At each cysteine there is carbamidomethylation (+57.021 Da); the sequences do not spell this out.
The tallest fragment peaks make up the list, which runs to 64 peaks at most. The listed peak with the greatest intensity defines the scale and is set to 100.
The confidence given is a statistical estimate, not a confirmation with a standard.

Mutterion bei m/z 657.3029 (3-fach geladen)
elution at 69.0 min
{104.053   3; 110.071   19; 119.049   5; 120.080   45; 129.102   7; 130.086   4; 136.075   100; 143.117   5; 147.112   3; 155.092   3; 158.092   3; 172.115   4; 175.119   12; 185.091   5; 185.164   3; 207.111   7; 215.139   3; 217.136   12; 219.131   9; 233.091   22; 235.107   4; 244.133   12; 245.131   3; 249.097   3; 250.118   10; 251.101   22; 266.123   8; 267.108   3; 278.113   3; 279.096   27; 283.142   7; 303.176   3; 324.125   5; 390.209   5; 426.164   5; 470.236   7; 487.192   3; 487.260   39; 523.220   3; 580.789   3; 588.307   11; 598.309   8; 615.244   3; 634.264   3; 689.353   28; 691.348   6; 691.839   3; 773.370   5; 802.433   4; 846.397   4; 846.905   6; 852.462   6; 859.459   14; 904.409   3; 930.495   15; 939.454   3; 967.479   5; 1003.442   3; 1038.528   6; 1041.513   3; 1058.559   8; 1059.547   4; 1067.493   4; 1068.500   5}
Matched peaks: 175.119 [y1] | 303.176 [y2] | 390.209 [y3] | 487.260 [y4] | 244.133 [y4++] | 588.307 [y5] | 689.353 [y6] | 802.433 [y7] | 859.459 [y8] | 930.495 [y9] | 1058.559 [y10] | 598.309 [y11++] | 691.348 [y13++] | 279.096 [b2] | 426.164 [b3] | 158.092 [y1-NH3] | 470.236 [y4-NH3] | 251.101 [a2] | 185.091 [PS internal] | 215.139 [IT internal] | 249.097 [EH-H2O internal] | 266.123 [HQ internal] | 267.108 [EH internal] | 487.192 [YGEH internal] | 110.071 [immonium H] | 120.080 [immonium F] | 136.075 [immonium Y]
Assignment: YDFYGEHQAGITTPSQR
Estimated confidence: secure, 99%
Molecular formula: C87H124N24O29; Calculated mass: 1968.8966 Da; Precursor mass error: -4.9 ppm; Explained intensity: 69%; Order taken from the database: Y1-D2, G5-E6

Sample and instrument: The digesting enzyme was trypsin. Tandem mass spectra were obtained on Q Exactive by means of HCD fragmentation.